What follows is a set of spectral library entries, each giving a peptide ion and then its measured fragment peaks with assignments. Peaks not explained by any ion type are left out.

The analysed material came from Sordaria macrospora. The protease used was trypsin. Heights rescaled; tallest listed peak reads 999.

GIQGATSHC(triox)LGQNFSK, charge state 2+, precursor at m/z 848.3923
1397.611;66 = y13+
1201.523;55 = b12+
1168.500;49 = y10+
1081.474;40 = y9+
1073.469;51 = b11+
1016.446;98 = b10+
944.412;77 = y8+
903.362;138 = b9+
886.336;38 = b9-NH3+
885.358;40 = b9-H2O+
793.420;292 = y7+
776.396;63 = y7-NH3+
752.367;84 = b8+
734.355;40 = b8-H2O+
680.335;999 = y6+
663.310;157 = y6-NH3+
623.314;113 = y5+
606.288;92 = y5-NH3+
495.256;447 = y4+
478.229;83 = y4-NH3+
477.140;40 = TSHC(triox) internal
381.214;319 = y3+
299.171;57 = b3+
234.145;298 = y2+
216.134;68 = y2-H2O+
186.087;53 = QG internal
171.112;71 = b2+
147.113;117 = y1+
143.118;150 = a2+
130.086;61 = y1-NH3+
129.102;93 = y1-H2O+
Probability correct: 0.90

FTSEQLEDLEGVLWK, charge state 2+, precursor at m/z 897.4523
1545.790;341 = y13+
1440.729;91 = y12-H2O+
1329.703;287 = y11+
1312.672;191 = y11-NH3+
1201.644;754 = y10+
1088.563;999 = y9+
1070.553;156 = y9-H2O+
959.520;520 = y8+
844.495;346 = y7+
731.409;275 = y6+
602.366;438 = y5+
593.256;72 = b5+
545.340;92 = y4+
465.197;89 = b4+
447.187;109 = b4-H2O+
446.275;626 = y3+
437.203;70 = a4+
345.140;224 = SEQ internal
333.191;365 = y2+
318.145;268 = b3-H2O+
258.108;80 = EQ internal
249.123;261 = b2+
231.113;213 = b2-H2O+
221.128;352 = a2+
217.082;243 = SE internal
199.071;80 = SE-H2O internal
189.087;103 = TS internal
159.091;182 = imm. W
147.113;214 = y1+
130.086;98 = y1-NH3+
129.102;97 = y1-H2O+
Probability correct: 0.99

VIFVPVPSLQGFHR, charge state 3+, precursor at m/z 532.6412
1137.620;209 = y10+
1040.555;37 = y9+
941.493;999 = y8+
924.467;13 = y8-NH3+
844.440;131 = y7+
757.412;61 = y6+
644.325;94 = y5+
569.312;25 = y10++
516.268;85 = y4+
471.252;233 = y8++
360.227;112 = b3+
344.195;40 = FVP internal
312.178;14 = y2+
296.198;15 = VPV internal
261.159;45 = IF internal
247.144;68 = FV internal
233.163;56 = IF-CO internal
219.149;151 = FV-CO internal
213.159;289 = b2+
197.128;221 = VP internal
185.165;515 = a2+
185.092;43 = PS internal
175.119;82 = y1+
169.133;427 = VP-CO internal
157.098;17 = PS-CO internal
Probability correct: 0.99